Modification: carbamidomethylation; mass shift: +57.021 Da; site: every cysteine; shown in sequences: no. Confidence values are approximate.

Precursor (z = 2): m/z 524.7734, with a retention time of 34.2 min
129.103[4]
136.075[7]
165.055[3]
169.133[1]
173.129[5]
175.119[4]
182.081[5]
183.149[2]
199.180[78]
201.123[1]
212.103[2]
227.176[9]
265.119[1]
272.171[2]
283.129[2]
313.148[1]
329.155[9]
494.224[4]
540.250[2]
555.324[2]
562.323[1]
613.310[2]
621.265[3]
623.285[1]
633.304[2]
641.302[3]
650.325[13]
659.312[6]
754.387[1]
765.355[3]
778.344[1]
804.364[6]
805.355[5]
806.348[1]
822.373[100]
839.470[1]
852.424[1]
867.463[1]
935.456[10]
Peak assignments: 182.081 (y1) | 283.129 (y2) | 494.224 (y4) | 650.325 (y5) | 765.355 (y6) | 822.373 (y7) | 935.456 (y8) | 227.176 (b2) | 555.324 (b5) | 867.463 (b8) | 265.119 (y2-H2O) | 633.304 (y5-NH3) | 804.364 (y7-H2O) | 805.355 (y7-NH3) | 199.180 (a2) | 839.470 (a8) | 212.103 (int(PN)) | 313.148 (int(PNT)) | 329.155 (int(GDR)) | 136.075 (Imm-Y)
Best candidate: LIGDRPNTY
Confidence: very high
PTMs: none | Chemical formula: C46H73N13O15 | Calculated monoisotopic mass: 1047.5349 Da | Precursor error: -2.5 ppm | Intensity explained: 85% | Taxon: Homo sapiens | Observed mass: 1047.532 Da | Order taken from the database: P6-N7

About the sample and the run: Sample from Homo sapiens. The method of fragmentation was HCD.